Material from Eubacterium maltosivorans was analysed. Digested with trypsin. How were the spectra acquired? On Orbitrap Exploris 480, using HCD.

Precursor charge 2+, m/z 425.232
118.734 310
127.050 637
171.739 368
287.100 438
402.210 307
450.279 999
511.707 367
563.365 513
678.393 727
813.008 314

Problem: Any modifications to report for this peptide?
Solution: Nope.

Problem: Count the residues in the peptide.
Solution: 7 amino acid residues.

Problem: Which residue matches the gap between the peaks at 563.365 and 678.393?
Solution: Here the gap is 115.028, a match for aspartate (D) with its residue mass of 115.027.

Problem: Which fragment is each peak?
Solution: y3 at 450.279, y4 at 563.365, y5 at 678.393, b3 at 287.100

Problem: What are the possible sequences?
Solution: GNDIFRK - high

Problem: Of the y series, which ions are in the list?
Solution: y3, y4 and y5.

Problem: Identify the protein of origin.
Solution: short-chain-enoyl-CoA hydratase (CPZ25_015200, A0A4P9CAJ7), residues 83 to 89.